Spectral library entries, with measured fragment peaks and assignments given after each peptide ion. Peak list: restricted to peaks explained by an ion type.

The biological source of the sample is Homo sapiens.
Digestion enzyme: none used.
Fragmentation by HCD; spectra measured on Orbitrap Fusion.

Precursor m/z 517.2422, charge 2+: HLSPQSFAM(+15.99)
84.044 (0.22) "imm Q-17"
86.096 (0.76) "imm L/I"
101.071 (0.41) "imm Q"
110.071 (0.31) "imm H"
120.081 (0.44) "imm F"
166.053 (1.00) "y1"
173.092 (0.36) "y2-64"
223.155 (0.16) "a2"
237.090 (0.64) "y2"
251.150 (0.29) "b2"
295.140 (0.06) "int SPQ-18"
313.151 (0.07) "int SPQ"
316.661 (0.05) "b6-18(2+)"
320.172 (0.04) "b3-18"
338.182 (0.21) "b3"
384.159 (0.10) "y3"
390.195 (0.04) "b7-18(2+)"
434.720 (0.08) "b8(2+)"
471.191 (0.10) "y4"
485.243 (0.05) "precursor-64(2+)"
508.238 (0.11) "precursor-18(2+)"
563.293 (0.19) "b5"
632.315 (0.15) "b6-18"
650.325 (0.17) "b6"
696.298 (0.10) "y6"
779.382 (0.09) "b7-18"
797.393 (0.34) "b7"
868.430 (0.52) "b8"
P(correct): 99%

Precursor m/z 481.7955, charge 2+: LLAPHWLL
86.096 (1.00) "imm L/I"
110.071 (0.13) "imm H"
132.102 (0.06) "y1"
157.133 (0.03) "int LA-28"
159.092 (0.08) "imm W"
185.128 (0.01) "int LA"
199.180 (0.52) "a2"
207.124 (0.04) "int PH-28"
227.175 (0.37) "b2"
235.119 (0.26) "int PH"
245.186 (0.02) "y2"
272.176 (0.03) "int WL-28"
296.151 (0.08) "int HW-28"
298.213 (0.07) "b3"
300.171 (0.03) "int WL"
306.156 (0.09) "int APH"
324.146 (0.14) "int HW"
359.706 (0.01) "b6(2+)"
368.711 (0.01) "y6(2+)"
416.248 (0.04) "b7(2+)"
421.198 (0.06) "int PHW"
431.267 (0.01) "y3"
437.229 (0.03) "int HWL"
492.235 (0.05) "int APHW"
532.325 (0.02) "b5"
534.283 (0.04) "int PHWL"
550.315 (0.01) "y4-18"
568.324 (0.12) "y4"
665.377 (0.21) "y5"
690.409 (0.02) "a6"
718.403 (0.07) "b6"
736.413 (0.57) "y6"
831.486 (0.06) "b7"
849.497 (0.08) "y7"
P(correct): 99%

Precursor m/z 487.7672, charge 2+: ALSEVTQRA
84.044 (0.03) "imm E-18"
86.096 (0.54) "imm L/I"
90.055 (0.01) "y1"
101.071 (0.02) "imm Q"
102.055 (0.02) "imm E"
112.087 (0.01) "imm R-17"
157.133 (0.58) "a2"
173.128 (0.04) "int LS-28"
183.113 (0.02) "int LS-18"
185.128 (0.32) "b2"
189.087 (0.07) "int SE-28"
199.071 (0.02) "int SE-18"
201.123 (0.05) "int LS"
212.103 (0.01) "int TQ-18"
217.082 (0.15) "int SE"
229.118 (0.01) "int EV"
229.130 (0.02) "y2-17"
230.113 (0.04) "int TQ"
246.156 (0.04) "y2"
254.150 (0.02) "b3-18"
272.160 (0.07) "b3"
298.140 (0.02) "int SEV-18"
316.150 (0.04) "int SEV"
357.188 (0.02) "y3-17"
374.215 (0.08) "y3"
383.192 (0.04) "b4-18"
386.701 (0.03) "y7-18(2+)"
395.707 (0.12) "y7(2+)"
401.203 (0.04) "b4"
417.197 (0.01) "int SEVT"
434.237 (0.02) "b8-18(2+)"
443.243 (0.09) "b8(2+)"
452.248 (0.03) "y8(2+)"
458.235 (0.02) "y4-17"
472.277 (0.02) "a5"
475.262 (0.39) "y4"
478.761 (0.23) "precursor-18(2+)"
482.261 (0.02) "b5-18"
485.283 (0.02) "int VTQR"
500.272 (0.07) "b5"
556.320 (0.01) "y5-18"
557.308 (0.01) "y5-17"
574.331 (0.33) "y5"
601.318 (0.02) "b6"
685.361 (0.02) "y6-18"
703.372 (0.18) "y6"
729.376 (0.01) "b7"
772.394 (0.04) "y7-18"
790.404 (1.00) "y7"
903.485 (0.01) "y8"
P(correct): 99%